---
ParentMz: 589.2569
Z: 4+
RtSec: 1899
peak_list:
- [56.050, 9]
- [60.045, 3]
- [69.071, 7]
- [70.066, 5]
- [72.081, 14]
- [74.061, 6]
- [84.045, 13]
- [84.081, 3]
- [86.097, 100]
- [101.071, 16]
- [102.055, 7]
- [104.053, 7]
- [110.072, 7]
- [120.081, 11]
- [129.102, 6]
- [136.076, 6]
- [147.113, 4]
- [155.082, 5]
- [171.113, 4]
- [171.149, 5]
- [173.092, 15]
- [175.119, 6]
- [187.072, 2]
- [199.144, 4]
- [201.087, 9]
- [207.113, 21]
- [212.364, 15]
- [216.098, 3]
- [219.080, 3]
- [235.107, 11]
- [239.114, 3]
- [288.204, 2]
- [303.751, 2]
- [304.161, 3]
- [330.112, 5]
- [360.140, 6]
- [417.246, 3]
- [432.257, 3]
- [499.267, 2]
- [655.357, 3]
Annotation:
* 86.097 = immonium L/I
* 101.071 = immonium Q
* 84.045 = immonium E-H2O
* 120.081 = immonium F
* 104.053 = immonium M
* 110.072 = immonium H
* 102.055 = immonium E
* 175.119 = y1
* 74.061 = immonium T
* 171.113 = b2
* 304.161 = y2
* 432.257 = y3
* 60.045 = immonium S
* 84.081 = immonium K-NH3
* 216.098 = GAS internal
Rank 1: IGETHDGASQMDFM[+15.9949]EQEKER, less likely, 35%; IGETHDGASQM[+15.9949]DFMEQEKER, less likely, 25%
These differ only in where the modification sits.
Precursor neutral mass: 2352.998 Da

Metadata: Sample source (organism): Fructobacillus tropaeoli. The sample: strain: CRL 2034; material: cell-free extract; medium: MRSf; time: 24 h growth; extract: size-exclusion chromatography selenium peak fraction, trypsin digest. Protein cleavage by trypsin. The instrument was Q Exactive HF, and the fragmentation method was HCD.